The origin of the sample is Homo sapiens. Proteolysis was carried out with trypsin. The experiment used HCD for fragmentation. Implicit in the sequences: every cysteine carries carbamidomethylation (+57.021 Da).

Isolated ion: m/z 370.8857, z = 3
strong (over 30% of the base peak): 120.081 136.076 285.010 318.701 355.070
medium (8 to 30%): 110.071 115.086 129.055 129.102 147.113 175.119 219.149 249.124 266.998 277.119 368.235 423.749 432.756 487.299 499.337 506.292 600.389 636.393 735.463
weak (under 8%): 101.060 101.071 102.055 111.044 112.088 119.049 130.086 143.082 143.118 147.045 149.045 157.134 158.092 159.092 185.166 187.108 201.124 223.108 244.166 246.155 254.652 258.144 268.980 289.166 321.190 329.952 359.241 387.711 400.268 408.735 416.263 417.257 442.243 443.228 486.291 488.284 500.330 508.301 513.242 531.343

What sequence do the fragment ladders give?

The precursor appears at m/z 370.8857 with charge 3+; its neutral mass is 1109.635 Da.

y series | from C-terminus | start H2O + H+ (19.018):
y1 147.113: +128.095 = K
y2 244.166: +97.053 = P
y3 400.268: +156.102 = R
y4 499.337: +99.069 = V
y5 636.393: +137.056 = H
y6 735.463: +99.070 = V
What is left from the last y ion to MH+: 375.18 = residues not identified by this step

What the steps support is [gap 375.18]VHVRPK; they leave the rest open.

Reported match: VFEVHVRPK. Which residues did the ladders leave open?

375.18: VFE, 375.179 by calculation
The whole peptide comes to 1109.635 Da, against 1109.635 measured.

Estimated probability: 99%
Annotation: imm F (120.081), y5++ (318.701), y8++ (506.292), y5 (636.393), y1-H2O (129.102), y4 (499.337), imm H (110.071), y6++ (368.235), y6 (735.463), y1 (147.113), a2 (219.149), y7++ (432.756), y7-H2O++ (423.749), y1-NH3 (130.086), imm E (102.055), y2 (244.166), y3 (400.268), internal-FEVH (513.242), imm R-NH3 (112.088)